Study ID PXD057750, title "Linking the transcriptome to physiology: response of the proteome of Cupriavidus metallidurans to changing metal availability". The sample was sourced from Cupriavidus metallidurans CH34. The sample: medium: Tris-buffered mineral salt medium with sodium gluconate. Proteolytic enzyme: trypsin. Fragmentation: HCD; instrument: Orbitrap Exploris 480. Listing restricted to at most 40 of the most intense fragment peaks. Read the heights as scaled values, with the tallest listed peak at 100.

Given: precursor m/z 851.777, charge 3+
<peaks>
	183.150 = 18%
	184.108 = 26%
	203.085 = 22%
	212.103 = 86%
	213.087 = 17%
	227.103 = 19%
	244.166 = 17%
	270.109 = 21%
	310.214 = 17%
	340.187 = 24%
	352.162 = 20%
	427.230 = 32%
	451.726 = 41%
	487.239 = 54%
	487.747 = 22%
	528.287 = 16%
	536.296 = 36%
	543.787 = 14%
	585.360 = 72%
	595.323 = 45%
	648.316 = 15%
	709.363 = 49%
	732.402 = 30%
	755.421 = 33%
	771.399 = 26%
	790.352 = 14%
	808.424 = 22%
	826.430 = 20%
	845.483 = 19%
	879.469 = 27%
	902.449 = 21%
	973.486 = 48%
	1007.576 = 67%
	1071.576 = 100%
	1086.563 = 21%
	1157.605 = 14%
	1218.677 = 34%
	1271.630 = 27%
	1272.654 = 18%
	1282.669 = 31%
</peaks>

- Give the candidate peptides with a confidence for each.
  MADKPLVM(ox)ALANPNPEIM(ox)PELVK
Match probability: 95%

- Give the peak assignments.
  184.108 (int(NP-CO)); 203.085 (b2); 212.103 (int(NP)); 227.103 (int(PE)); 310.214 (int(PLV)); 340.187 (int(PEI)); 451.726 (b8²⁺); 487.239 (b9²⁺); 528.287 (int(PLVM(ox)A)); 536.296 (y9²⁺); 543.787 (b10²⁺); 585.360 (y5); 732.402 (y6); 755.421 (b7); 826.430 (y15²⁺); 845.483 (y7); 902.449 (b8); 973.486 (b9); 1007.576 (y9-CH4SO); 1071.576 (y9); 1086.563 (b10); 1157.605 (b11); 1218.677 (y11-CH4SO); 1271.630 (b12); 1282.669 (y11)

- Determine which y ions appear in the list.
  y5, y6, y7, y9, y11 and y15.